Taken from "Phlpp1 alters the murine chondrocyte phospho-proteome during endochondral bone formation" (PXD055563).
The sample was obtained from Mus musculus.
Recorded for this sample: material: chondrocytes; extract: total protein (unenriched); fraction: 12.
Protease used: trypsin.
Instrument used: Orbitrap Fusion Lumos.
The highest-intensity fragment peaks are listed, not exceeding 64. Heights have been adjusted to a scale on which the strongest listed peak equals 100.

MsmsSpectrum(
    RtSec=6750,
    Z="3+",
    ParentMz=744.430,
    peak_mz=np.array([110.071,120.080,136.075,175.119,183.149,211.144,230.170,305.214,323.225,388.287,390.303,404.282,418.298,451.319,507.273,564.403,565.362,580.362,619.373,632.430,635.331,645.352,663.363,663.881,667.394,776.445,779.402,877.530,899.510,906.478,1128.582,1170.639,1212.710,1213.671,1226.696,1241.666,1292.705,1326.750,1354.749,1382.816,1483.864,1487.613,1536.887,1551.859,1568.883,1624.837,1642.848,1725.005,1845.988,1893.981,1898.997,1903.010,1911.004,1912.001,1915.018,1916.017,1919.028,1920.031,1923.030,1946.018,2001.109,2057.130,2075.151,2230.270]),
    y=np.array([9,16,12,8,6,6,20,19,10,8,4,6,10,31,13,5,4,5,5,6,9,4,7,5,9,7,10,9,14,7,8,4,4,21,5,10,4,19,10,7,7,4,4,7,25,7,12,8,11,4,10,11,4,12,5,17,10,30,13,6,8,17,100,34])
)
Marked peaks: none
Interpretation: no reliable match